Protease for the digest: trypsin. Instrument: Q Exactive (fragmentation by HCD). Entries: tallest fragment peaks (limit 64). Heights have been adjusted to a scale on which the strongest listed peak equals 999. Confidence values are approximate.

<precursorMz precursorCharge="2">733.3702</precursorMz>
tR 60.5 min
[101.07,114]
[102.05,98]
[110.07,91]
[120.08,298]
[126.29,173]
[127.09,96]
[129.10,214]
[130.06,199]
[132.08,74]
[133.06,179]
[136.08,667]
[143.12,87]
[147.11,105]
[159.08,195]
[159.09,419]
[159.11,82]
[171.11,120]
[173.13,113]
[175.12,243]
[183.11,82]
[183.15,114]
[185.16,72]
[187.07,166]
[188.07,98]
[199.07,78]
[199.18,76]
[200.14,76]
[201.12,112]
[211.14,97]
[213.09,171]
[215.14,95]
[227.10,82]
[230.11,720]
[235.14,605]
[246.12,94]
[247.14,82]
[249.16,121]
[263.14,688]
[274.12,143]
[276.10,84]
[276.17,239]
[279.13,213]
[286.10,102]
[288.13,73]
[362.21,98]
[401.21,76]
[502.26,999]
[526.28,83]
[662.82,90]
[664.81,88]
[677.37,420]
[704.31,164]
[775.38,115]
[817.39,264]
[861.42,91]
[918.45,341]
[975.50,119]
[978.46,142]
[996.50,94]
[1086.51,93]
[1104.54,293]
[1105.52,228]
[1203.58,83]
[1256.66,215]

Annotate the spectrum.
175.12 [y1 +R]; 276.17 [y2 +T]; 502.26 [y4 +PE]; 704.31 [y6 +SD]; 817.39 [y7 +L]; 918.45 [y8 +T]; 1104.54 [y9 +W]; 1203.58 [y10 +V]; 263.14 [b2 +VY]; 362.21 [b3 +V]; 1086.51 [y9-H2O]; 235.14 [a2]; 173.13 [int(LS-CO)]; 183.11 [int(LS-H2O)]; 201.12 [int(LS)]; 213.09 [int(DP)]; 215.14 [int(TL)]; 227.10 [int(PE)]; 288.13 [int(WT)]; 401.21 [int(WTL)]; 102.05 [imm E]; 136.08 [imm Y]; 159.09 [imm W]

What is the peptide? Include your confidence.
VYVWTLSDPETR
Match confidence: very high

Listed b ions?
b2 and b3.

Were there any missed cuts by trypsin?
It has none.